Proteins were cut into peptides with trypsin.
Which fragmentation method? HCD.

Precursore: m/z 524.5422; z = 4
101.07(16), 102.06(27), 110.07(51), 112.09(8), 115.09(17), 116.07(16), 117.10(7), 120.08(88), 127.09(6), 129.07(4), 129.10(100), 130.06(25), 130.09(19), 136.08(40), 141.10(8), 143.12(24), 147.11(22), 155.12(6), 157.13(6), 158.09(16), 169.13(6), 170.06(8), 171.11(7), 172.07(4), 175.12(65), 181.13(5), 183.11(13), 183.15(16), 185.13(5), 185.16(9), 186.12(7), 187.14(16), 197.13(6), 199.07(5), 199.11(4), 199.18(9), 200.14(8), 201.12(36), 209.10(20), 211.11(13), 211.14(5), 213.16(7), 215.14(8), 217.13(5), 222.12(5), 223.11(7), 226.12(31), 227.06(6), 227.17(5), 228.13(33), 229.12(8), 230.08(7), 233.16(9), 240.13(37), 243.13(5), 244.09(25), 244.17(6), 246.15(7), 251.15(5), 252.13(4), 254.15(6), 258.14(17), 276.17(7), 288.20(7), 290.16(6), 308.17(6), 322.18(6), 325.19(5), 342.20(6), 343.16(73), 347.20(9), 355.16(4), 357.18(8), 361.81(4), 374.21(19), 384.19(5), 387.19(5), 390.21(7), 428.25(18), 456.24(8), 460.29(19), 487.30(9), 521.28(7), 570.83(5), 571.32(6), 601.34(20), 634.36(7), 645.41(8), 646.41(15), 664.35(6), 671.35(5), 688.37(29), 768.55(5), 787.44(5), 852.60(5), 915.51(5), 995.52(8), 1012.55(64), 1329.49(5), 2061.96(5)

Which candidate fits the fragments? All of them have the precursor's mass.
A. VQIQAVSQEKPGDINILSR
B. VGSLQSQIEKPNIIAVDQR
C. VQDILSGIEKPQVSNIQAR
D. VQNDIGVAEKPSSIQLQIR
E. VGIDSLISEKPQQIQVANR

It's C: VQDILSGIEKPQVSNIQAR. Matched fragment ions of the b and y series: 2 for A, 2 for B, 12 for C, 3 for D and 1 for E.

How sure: high
Fragment matches: b3 = 343.16; y1 = 175.12; y9 = 1012.55; int(LSG-H2O) = 240.13; b2 = 228.13; y6 = 688.37; immonium E = 102.06; y5 = 601.34; y3 = 374.21; a4 = 428.25; int(LSG) = 258.14; immonium Q = 101.07; y1-NH3 = 158.09; b2-NH3 = 211.11; y4 = 487.30; a2 = 200.14; y9-NH3 = 995.52; immonium R-NH3 = 112.09; b4 = 456.24; y2 = 246.15; y10²⁺ isotope = 571.32; int(DIL) = 342.20; y10²⁺ = 570.83; y7 = 787.44; int(PQV) = 325.19; y6-NH3 = 671.35